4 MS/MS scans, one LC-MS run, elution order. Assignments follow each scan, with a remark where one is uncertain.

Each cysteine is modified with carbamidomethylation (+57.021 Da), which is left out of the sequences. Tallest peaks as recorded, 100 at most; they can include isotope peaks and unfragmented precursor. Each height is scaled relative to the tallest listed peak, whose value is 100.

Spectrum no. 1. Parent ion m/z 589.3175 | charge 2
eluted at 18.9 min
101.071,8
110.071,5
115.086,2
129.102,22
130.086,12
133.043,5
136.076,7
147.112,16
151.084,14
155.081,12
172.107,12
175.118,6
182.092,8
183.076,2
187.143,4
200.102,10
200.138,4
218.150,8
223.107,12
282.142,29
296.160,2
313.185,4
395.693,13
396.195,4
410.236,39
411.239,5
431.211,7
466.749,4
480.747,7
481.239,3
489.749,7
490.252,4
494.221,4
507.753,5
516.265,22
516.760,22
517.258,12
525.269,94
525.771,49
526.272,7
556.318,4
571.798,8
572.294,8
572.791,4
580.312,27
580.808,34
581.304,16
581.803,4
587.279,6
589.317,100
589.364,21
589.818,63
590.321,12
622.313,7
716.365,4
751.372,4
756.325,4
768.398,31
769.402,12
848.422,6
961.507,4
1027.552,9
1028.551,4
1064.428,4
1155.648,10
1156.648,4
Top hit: QAISRPDAVAK, carrying a sodium ion in place of a proton (+21.982 Da) at an undetermined site
Confidence: probable
Organism: Equus caballus
Peak annotations:
m/z 147.11: y1
m/z 218.15: y2
m/z 622.31: y6
m/z 200.10: b2
m/z 313.19: b3
m/z 556.32: b5
m/z 395.69: b7(2+)
m/z 431.21: b8(2+)
m/z 480.75: b9(2+)
m/z 516.27: b10(2+)
m/z 129.10: y1-H2O
m/z 130.09: y1-NH3
m/z 200.14: y2-H2O
m/z 848.42: y8-NH3
m/z 961.51: y9-NH3
m/z 182.09: b2-H2O
m/z 183.08: b2-NH3
m/z 296.16: b3-NH3
m/z 507.75: b10-NH3(2+)
m/z 101.07: a1
m/z 172.11: a2
m/z 580.31: parent-H2O(2+)
m/z 580.81: parent-NH3(2+)
m/z 589.32: parent(2+)
m/z 396.20: b7(2+) 13C
m/z 581.30: parent-NH3(2+) 13C
m/z 581.80: parent-NH3(2+) 13C2
m/z 589.82: parent(2+) 13C
m/z 590.32: parent(2+) 13C2

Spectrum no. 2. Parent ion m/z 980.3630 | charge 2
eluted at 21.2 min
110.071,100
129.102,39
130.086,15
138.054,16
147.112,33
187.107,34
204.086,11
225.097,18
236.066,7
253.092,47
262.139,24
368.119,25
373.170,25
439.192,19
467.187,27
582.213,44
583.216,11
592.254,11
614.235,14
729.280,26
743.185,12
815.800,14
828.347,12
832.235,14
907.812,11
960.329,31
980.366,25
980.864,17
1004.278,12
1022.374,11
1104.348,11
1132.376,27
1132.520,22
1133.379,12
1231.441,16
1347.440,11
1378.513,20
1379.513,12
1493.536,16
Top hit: DVDHDFVGDACDSDQDK with a sodium ion in place of a proton (+21.982 Da); the site is not settled
Confidence: probable
Organism: Equus caballus
Peak annotations:
m/z 147.11: y1
m/z 262.14: y2
m/z 614.24: y5
m/z 960.33: y8
m/z 1132.38: y10
m/z 1231.44: y11
m/z 1378.51: y12
m/z 1493.54: y13
m/z 815.80: y14(2+)
m/z 467.19: b4
m/z 582.21: b5
m/z 729.28: b6
m/z 828.35: b7
m/z 129.10: y1-H2O
m/z 130.09: y1-NH3
m/z 373.17: y3-NH3
m/z 187.11: a2
m/z 439.19: a4
m/z 980.37: parent(2+)
m/z 225.10: int. DH-CO
m/z 253.09: int. DH
m/z 368.12: int. DHD
m/z 110.07: imm. H
m/z 583.22: b5 13C
m/z 980.86: parent(2+) 13C
m/z 1133.38: y10 13C
m/z 1379.51: y12 13C

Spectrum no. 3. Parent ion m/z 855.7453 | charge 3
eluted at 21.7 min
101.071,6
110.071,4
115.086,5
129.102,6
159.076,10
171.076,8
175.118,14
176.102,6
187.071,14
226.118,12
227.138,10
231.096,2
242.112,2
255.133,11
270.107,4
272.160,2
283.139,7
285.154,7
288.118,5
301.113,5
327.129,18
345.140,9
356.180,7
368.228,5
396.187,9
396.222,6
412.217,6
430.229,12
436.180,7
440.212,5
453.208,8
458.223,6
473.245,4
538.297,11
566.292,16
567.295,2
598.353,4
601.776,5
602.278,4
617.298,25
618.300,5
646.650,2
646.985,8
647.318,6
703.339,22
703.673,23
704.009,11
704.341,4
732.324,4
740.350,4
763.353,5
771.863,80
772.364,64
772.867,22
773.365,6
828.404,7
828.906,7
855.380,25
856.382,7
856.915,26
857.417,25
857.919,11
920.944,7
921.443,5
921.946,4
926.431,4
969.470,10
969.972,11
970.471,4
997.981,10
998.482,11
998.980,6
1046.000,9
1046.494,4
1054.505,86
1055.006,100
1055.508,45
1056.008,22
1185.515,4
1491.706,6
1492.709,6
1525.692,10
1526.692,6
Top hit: GETGLP(+15.99)GPQGIP(+15.99)GAVGSP(+15.99)GRDGSP(+15.99)GQR
Confidence: likely
Peak annotations:
m/z 175.12: y1
m/z 473.25: y4
m/z 617.30: y6
m/z 732.32: y7
m/z 601.78: y12(2+)
m/z 771.86: y16(2+)
m/z 828.40: y17(2+)
m/z 920.94: y19(2+)
m/z 969.47: y20(2+)
m/z 997.98: y21(2+)
m/z 1054.51: y22(2+)
m/z 187.07: b2
m/z 288.12: b3
m/z 345.14: b4
m/z 458.22: b5
m/z 1185.52: y12-NH3
m/z 1525.69: y16-NH3
m/z 763.35: y16-NH3(2+)
m/z 1046.00: y22-NH3(2+)
m/z 270.11: b3-H2O
m/z 327.13: b4-H2O
m/z 440.21: b5-H2O
m/z 159.08: a2
m/z 430.23: a5
m/z 171.08: int. P(+15.99)G
m/z 226.12: int. PQ
m/z 227.14: int. LP(+15.99)
m/z 231.10: int. ET
m/z 242.11: int. P(+15.99)GA
m/z 272.16: int. TGL
m/z 283.14: int. GPQ
m/z 285.15: int. GAVG
m/z 396.19: int. P(+15.99)GPQ
m/z 396.22: int. PQGI
m/z 412.22: int. QGIP(+15.99)
m/z 453.21: int. P(+15.99)GPQG
m/z 566.29: int. P(+15.99)GPQGI
m/z 101.07: imm. Q
m/z 567.30: int. P(+15.99)GPQGI 13C
m/z 602.28: y12(2+) 13C
m/z 618.30: y6 13C
m/z 772.36: y16(2+) 13C
m/z 772.87: y16(2+) 13C2
m/z 773.37: y16(2+) 13C3
m/z 828.91: y17(2+) 13C
m/z 921.44: y19(2+) 13C
m/z 921.95: y19(2+) 13C2
m/z 969.97: y20(2+) 13C
m/z 970.47: y20(2+) 13C2
m/z 998.48: y21(2+) 13C
m/z 998.98: y21(2+) 13C2
m/z 1046.49: y22-NH3(2+) 13C
m/z 1055.01: y22(2+) 13C
m/z 1055.51: y22(2+) 13C2
m/z 1056.01: y22(2+) 13C3
m/z 1526.69: y16-NH3 13C

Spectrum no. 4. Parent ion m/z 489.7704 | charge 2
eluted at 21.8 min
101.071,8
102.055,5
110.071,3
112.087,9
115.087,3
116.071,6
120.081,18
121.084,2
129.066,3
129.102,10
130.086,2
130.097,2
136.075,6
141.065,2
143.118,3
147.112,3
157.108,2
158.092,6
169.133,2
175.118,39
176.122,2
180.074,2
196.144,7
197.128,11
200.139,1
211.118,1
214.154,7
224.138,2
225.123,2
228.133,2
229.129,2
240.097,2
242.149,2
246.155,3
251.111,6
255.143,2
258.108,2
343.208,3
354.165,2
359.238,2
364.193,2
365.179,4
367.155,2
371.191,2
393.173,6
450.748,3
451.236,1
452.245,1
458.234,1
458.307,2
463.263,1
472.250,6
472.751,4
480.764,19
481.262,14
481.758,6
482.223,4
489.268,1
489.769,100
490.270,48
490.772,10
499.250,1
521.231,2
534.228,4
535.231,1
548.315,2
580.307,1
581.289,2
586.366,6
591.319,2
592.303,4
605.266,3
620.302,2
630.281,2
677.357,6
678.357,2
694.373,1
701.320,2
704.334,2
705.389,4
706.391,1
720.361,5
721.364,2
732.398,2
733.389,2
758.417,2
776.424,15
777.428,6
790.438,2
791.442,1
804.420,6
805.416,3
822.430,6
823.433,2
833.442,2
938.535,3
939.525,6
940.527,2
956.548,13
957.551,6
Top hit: QLEQVIAR, carrying a sodium ion in place of a proton (+21.982 Da) at an undetermined site
Confidence: probable
Peak annotations:
m/z 175.12: y1
m/z 246.16: y2
m/z 359.24: y3
m/z 458.31: y4
m/z 586.37: y5
m/z 242.15: b2
m/z 393.17: b3
m/z 521.23: b4
m/z 620.30: b5
m/z 733.39: b6
m/z 804.42: b7
m/z 157.11: y1-H2O
m/z 158.09: y1-NH3
m/z 229.13: y2-NH3
m/z 720.36: y6-NH3
m/z 833.44: y7-NH3
m/z 224.14: b2-H2O
m/z 225.12: b2-NH3
m/z 101.07: a1
m/z 214.15: a2
m/z 365.18: a3
m/z 592.30: a5
m/z 705.39: a6
m/z 776.42: a7
m/z 480.76: parent-H2O(2+)
m/z 489.77: parent(2+)
m/z 112.09: imm. R-NH3
m/z 176.12: y1 13C
m/z 481.26: parent-H2O(2+) 13C
m/z 490.27: parent(2+) 13C
m/z 490.77: parent(2+) 13C2
m/z 706.39: a6 13C
m/z 721.36: y6-NH3 13C
m/z 777.43: a7 13C

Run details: Origin (species): Equus caballus. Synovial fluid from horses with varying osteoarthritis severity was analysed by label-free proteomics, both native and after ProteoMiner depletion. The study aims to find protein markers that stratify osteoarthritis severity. The sample: material: synovial fluid; extract: ProteoMiner depleted. Proteins were subjected to digestion with trypsin. The spectra were recorded on Q Exactive.